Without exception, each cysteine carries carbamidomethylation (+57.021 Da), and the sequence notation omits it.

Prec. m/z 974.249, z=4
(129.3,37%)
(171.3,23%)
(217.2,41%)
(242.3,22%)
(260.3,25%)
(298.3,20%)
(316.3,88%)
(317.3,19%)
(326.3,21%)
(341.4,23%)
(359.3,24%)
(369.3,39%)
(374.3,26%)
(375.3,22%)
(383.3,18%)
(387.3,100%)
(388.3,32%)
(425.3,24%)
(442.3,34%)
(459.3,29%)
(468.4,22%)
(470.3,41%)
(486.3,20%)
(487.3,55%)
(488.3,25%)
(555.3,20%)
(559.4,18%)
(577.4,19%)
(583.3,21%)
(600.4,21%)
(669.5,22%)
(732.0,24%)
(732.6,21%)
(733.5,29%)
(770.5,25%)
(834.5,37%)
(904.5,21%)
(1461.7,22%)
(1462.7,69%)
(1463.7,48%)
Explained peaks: y_2 +LK 260.3 | y_3 +V 359.3 | y_5 +AM[Oxidation] 577.4 | y_7 +GV 733.5 | y_8 +T 834.5 | b_4 374.3 | b_5 +I 487.3 | b_6 +I 600.4 | y_1-H2O 129.3 | y_2-H2O 242.3 | y_3-H2O 341.4 | y_5-H2O 559.4 | b_5-NH3 470.3 | b_6-NH3 583.3 | a_5 459.3
Possible identities:
1) SGDNIILNM[Oxidation]PNNVTFDSSSATLKPAGANTLTGVAM[Oxidation]VLK	tentative, 60%
2) other	tentative, 40%
Neutral mass: 3892.967 Da

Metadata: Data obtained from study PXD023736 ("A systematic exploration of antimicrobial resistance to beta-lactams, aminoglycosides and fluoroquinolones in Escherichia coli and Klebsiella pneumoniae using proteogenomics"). Origin (species): Escherichia coli. Protein digestion was performed with trypsin. Recorded with HCD fragmentation (instrument: Orbitrap Fusion Lumos). Fragments were measured at unit resolution, so match them within 0.5 m/z.